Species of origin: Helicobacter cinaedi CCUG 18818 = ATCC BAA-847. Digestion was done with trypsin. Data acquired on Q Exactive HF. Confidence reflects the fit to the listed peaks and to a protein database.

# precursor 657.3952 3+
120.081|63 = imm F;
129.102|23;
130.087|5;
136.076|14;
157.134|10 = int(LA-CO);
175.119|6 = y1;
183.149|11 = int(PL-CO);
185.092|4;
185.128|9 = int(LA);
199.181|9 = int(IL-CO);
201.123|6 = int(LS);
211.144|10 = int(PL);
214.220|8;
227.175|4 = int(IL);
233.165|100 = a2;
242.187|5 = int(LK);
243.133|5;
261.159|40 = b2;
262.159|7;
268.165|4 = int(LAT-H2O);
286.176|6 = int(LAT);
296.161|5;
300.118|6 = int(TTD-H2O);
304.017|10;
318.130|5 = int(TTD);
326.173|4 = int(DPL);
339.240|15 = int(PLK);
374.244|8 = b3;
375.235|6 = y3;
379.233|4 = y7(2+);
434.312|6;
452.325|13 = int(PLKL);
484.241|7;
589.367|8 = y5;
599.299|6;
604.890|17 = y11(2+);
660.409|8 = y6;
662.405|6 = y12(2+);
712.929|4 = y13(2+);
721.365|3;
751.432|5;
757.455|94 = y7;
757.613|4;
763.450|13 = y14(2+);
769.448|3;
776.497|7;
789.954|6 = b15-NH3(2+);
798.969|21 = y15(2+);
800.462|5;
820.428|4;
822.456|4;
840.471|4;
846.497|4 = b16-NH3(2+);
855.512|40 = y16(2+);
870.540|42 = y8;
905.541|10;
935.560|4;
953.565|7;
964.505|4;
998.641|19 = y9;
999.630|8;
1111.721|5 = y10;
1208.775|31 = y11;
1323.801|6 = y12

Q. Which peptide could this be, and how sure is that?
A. FILATTDPLKLPATILSR
Chance of being right: 99%

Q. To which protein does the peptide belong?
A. DNA polymerase III subunit gamma/tau (dnaX, A0AAI8MKR0), residues 152 to 169.